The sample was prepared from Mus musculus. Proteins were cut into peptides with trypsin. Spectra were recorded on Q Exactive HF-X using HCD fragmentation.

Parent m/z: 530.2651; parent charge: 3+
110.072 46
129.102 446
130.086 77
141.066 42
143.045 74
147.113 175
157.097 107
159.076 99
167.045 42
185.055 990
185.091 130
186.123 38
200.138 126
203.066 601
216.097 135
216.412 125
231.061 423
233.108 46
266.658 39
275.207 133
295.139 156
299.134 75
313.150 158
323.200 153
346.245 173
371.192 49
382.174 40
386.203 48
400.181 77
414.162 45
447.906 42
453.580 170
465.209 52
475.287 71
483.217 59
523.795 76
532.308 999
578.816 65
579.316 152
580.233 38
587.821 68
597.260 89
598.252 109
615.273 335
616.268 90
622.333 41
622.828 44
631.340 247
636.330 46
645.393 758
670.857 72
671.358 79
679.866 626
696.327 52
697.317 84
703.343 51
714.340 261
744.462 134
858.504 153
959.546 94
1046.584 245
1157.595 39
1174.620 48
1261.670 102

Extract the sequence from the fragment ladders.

The precursor, m/z 530.2651 with charge state 3+, has neutral mass 1587.773 Da.

y series from the C-terminal end, starting value H2O + H+ (19.018):
y1 147.113: +128.095 = K
y2 275.207: +128.094 = K
y3 346.245: +71.038 = A
y4 475.287: +129.042 = E
y5 532.308: +57.021 = G
y6 645.393: +113.085 = L/I
y7 744.462: +99.069 = V
y8 858.504: +114.042 = N
y9 959.546: +101.042 = T
y10 1046.584: +87.038 = S
y12 1261.670: +215.086 = a gap consistent with N + T, or Q + S
The gap from the last y ion to the whole peptide (MH+) is 327.11, which corresponds to residues not identified by this step

That gives <gap 327.11><gap 215.086>STNVLGEAKK; these steps do not settle the rest. L is written for L/I.

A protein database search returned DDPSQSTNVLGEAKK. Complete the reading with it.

DDP accounts for the 327.11 gap (calc. 327.107).
SQ accounts for the 215.086 gap (calc. 215.091).
Peptide mass: 1587.774 Da (calculated).

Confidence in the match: 99%
Peak labels:
129.10	y1-18
130.09	y1-17
147.11	y1
157.10	int PS-28
185.09	int PS
200.14	int AK
203.07	a2
216.10	int SQ
231.06	b2
266.66	y5^2+
275.21	y2
295.14	int PSQ-18
313.15	int PSQ
323.20	y6^2+
346.25	y3
371.19	int LGEA
386.20	int GEAK
400.18	int PSQS
453.58	y13^3+
475.29	y4
523.80	y10^2+
532.31	y5
578.82	y11-18^2+
579.32	y11-17^2+
587.82	y11^2+
615.27	int PSQSTN
622.33	y12-18^2+
622.83	y12-17^2+
631.34	y12^2+
645.39	y6
670.86	y13-18^2+
671.36	y13-17^2+
679.87	y13^2+
744.46	y7
858.50	y8
959.55	y9
1046.58	y10
1261.67	y12